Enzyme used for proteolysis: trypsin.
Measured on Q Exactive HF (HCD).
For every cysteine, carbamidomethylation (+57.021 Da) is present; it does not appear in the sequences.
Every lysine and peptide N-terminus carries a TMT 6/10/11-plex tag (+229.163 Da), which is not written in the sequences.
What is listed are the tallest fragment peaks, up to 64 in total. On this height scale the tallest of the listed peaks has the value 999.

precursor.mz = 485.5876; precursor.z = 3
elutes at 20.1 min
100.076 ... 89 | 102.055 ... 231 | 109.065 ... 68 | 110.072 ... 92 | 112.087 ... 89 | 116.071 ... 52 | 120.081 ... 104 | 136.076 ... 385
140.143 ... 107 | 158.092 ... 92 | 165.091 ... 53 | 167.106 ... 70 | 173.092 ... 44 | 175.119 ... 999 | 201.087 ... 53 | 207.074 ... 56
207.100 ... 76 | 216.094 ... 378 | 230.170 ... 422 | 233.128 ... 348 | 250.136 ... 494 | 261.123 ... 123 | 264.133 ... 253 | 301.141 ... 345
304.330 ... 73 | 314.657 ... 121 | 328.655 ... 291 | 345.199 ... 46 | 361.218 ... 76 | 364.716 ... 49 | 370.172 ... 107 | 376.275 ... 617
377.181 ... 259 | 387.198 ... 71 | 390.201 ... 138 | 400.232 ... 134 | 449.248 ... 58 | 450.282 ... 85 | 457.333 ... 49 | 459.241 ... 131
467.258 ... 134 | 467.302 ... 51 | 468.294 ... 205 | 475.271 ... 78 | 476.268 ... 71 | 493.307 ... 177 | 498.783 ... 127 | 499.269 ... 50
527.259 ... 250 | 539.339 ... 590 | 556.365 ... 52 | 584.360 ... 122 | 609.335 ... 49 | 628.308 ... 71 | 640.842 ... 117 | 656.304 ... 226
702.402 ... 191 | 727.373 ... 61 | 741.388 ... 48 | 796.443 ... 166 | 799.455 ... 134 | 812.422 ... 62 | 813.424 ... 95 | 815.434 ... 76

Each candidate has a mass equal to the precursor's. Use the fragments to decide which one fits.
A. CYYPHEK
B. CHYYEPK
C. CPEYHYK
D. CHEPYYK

It is D, CHEPYYK. Ion types: b and y; matched: 2 for A, 4 for B, 3 for C and 11 for D.

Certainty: 0.99
Assignments:
376.28: y_1
539.34: y_2
702.40: y_3
799.46: y_4
400.23: y_4++
390.20: b_1
527.26: b_2
264.13: b_2++
656.30: b_3
328.66: b_3++
377.18: b_4++
499.27: a_2
628.31: a_3
102.06: immonium E
110.07: immonium H
136.08: immonium Y
230.17: intact tag